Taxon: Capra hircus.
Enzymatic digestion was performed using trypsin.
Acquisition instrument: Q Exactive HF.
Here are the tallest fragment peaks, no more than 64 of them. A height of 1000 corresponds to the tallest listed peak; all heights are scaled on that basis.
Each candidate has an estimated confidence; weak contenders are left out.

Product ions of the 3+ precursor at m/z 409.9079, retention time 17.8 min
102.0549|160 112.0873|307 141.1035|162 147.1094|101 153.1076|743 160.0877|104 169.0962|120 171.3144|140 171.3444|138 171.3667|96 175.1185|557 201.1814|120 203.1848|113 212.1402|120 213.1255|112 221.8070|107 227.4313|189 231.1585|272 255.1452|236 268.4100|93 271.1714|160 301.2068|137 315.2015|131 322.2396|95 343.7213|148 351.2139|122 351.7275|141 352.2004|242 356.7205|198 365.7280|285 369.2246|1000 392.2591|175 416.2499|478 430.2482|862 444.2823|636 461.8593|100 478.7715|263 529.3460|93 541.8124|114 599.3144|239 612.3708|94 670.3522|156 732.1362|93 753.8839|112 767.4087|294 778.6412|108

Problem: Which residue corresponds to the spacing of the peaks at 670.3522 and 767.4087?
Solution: A difference of 97.0565 is observed; it matches proline (P), residue mass 97.0528.

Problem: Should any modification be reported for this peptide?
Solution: Yes, the following: an iTRAQ 8-plex tag on the N-terminus.

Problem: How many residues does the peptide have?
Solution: Length: 8 residues.

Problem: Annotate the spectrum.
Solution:
y3: 369.22
b5^2: 430.25
y1: 175.12
imm. R-NH3: 112.09
y7: 767.41
b4^2: 365.73
b1^2: 231.16
b6^2: 478.77
y3-NH3: 352.20
y5: 599.31
y2-NH3: 255.15
b4-H2O^2: 356.72
PA-CO internal: 141.10
imm. E: 102.05
b2-NH3^2: 271.17
y6: 670.35
b3^2: 315.20
y3-H2O: 351.21
PA internal: 169.10
b3-NH3: 612.37

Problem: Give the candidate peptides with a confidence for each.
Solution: [+304.2054]-RPATEPPR (prob. 0.99)

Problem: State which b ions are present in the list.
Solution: b1, b3, b4, b5 and b6.